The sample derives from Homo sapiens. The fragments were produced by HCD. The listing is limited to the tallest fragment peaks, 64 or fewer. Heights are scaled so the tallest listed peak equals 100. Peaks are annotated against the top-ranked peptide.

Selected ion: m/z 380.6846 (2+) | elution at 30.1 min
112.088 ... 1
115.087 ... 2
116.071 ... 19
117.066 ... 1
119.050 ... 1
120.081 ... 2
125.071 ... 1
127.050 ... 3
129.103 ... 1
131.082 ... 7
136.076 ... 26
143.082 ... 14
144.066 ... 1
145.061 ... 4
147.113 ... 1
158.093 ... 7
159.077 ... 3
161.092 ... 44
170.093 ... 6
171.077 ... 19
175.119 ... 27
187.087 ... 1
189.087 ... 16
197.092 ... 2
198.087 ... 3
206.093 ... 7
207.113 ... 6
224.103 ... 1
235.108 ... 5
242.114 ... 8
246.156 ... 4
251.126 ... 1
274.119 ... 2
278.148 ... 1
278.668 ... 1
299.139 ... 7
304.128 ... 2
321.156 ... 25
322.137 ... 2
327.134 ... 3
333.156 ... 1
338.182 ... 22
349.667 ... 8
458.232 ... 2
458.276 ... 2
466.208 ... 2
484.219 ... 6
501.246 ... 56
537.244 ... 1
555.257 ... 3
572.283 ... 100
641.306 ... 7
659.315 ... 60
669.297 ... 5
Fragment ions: 175.119 y1 +R, 338.182 y2 +Y, 501.246 y3 +Y, 572.283 y4 +A, 659.315 y5 +S, 189.087 b2 +TS, 158.093 y1-NH3, 321.156 y2-NH3, 484.219 y3-NH3, 555.257 y4-NH3, 641.306 y5-H2O, 171.077 b2-H2O, 242.114 b3-H2O, 161.092 a2, 131.082 SA-CO internal, 159.077 SA internal, 207.113 AY-CO internal, 235.108 AY internal, 299.139 YY-CO internal, 327.134 YY internal, 112.088 imm(R-NH3), 136.076 imm(Y)
Assignment: TSAYYR
Assignment confidence: confident
Could also be: none
Modifications: none; Elemental formula: C34H49N9O11; Calculated monoisotopic mass: 759.3552 Da; Precursor mass error: -0.7 ppm; Cleavages seen: 5 of 5; Precursor neutral mass: 759.355 Da